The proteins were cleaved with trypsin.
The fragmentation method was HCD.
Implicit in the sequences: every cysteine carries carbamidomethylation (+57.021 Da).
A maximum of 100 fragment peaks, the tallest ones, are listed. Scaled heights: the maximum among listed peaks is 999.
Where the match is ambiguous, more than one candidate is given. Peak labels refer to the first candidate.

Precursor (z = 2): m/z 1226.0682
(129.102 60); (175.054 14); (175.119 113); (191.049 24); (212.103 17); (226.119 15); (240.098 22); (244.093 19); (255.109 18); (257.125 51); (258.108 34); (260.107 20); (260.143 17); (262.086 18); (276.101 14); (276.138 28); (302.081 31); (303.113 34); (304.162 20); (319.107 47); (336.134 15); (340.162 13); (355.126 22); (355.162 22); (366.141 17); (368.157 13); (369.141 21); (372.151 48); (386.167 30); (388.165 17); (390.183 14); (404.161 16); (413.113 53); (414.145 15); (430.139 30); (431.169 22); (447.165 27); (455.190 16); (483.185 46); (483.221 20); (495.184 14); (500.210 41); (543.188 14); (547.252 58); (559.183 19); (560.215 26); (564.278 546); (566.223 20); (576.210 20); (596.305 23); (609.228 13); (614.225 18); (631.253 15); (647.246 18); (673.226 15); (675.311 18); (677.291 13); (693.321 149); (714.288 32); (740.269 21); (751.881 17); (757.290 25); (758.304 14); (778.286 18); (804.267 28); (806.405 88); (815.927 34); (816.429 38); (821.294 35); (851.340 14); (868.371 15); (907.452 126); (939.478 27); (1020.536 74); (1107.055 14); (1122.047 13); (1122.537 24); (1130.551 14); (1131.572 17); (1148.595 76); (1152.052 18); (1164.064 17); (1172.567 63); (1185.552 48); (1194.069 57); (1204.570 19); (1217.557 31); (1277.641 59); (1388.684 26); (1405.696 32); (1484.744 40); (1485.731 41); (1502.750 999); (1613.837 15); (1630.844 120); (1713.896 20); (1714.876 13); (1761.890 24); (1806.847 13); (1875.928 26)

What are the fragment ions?
y1 = 175.12, y2 = 304.16, y4 = 564.28, y5 = 693.32, y6 = 806.41, y7 = 907.45, y8 = 1020.54, y9 = 1148.60, y10 = 1277.64, y11 = 1405.70, y12 = 1502.75, y12 2+ = 751.88, y13 = 1630.84, y13 2+ = 815.93, y14 = 1761.89, y15 = 1875.93, b1 = 191.05, b2 = 319.11, b3 = 447.17, b4 = 576.21, b6 = 821.29, y4-NH3 = 547.25, y5-H2O = 675.31, y9-NH3 = 1131.57, y12-H2O = 1484.74, y12-NH3 = 1485.73, y18-H2O 2+ = 1122.05, y18-NH3 2+ = 1122.54, b2-CH4SO = 255.11, b2-NH3 = 302.08, b3-NH3 = 430.14, b4-NH3 = 559.18, b5-NH3 = 673.23, b6-CH4SO = 757.29, b6-NH3 = 804.27, precursor-CH4SO 2+ = 1194.07, precursor-NH3 2+ = 1217.56, internal PQ = 226.12, internal QE-H2O = 240.10, internal EN = 244.09, internal QQ = 257.13, internal QE = 258.11, internal MK = 260.14, internal PQE = 355.16, internal QQE-H2O = 368.16, internal QEN = 372.15, internal QQE = 386.17, internal PQEQ = 483.22, internal QQEN = 500.21, internal PQEQL = 596.31, y13 2+ isotope = 816.43

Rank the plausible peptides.
[Carbamyl]-M[Oxidation]QQENMKPQEQLTLEPYER (0.99)

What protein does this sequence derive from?
rRNA 2'-O-methyltransferase fibrillarin (FBL, P22087), residues 286 to 304.

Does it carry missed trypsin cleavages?
None.

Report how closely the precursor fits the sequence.
Error +0.5 ppm vs. calculated m/z 1226.0676.